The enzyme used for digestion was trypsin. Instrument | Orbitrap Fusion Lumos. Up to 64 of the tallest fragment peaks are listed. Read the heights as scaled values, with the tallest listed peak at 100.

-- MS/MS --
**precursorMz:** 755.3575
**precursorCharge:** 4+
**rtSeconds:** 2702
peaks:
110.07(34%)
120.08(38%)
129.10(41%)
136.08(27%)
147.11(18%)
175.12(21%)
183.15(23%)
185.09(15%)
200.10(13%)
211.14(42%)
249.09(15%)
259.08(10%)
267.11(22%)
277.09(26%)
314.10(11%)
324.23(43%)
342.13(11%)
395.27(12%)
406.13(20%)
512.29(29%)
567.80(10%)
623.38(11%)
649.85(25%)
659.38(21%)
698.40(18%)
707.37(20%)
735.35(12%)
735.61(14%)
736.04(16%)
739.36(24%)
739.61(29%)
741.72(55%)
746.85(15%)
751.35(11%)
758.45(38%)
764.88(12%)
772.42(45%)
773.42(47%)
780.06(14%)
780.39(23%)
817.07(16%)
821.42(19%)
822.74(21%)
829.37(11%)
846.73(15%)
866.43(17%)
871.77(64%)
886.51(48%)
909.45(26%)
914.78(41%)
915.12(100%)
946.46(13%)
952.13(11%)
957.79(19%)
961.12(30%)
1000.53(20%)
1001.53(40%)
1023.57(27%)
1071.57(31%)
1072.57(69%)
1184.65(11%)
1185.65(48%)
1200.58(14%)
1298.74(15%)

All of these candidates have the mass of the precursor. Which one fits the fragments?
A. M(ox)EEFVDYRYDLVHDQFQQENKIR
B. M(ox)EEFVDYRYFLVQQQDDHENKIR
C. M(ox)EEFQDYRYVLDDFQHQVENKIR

Answer: C (M(ox)EEFQDYRYVLDDFQHQVENKIR). Tally of matched b and y ions: 8 for A, 8 for B and 18 for C.

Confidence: very high, 99%
Identified fragments:
915.12 → y21^3 M+1
871.77 → y20^3
741.72 → y17^3
886.51 → y7
914.78 → y21^3
758.45 → y6
120.08 → imm F
110.07 → imm H
512.29 → y8^2
739.61 → prec-CH4SO^4 M+1
136.08 → imm Y
1023.57 → y8
277.09 → b2
649.85 → y10^2
739.36 → prec-CH4SO^4
780.39 → y18^3 M+1
822.74 → y19^3
175.12 → y1
659.38 → y5
406.13 → b3
707.37 → y11^2
821.42 → y13^2
957.79 → y22^3
249.09 → a2
780.06 → y18^3
764.88 → y12^2
342.13 → b3-CH4SO
567.80 → y9-NH3^2
259.08 → b2-H2O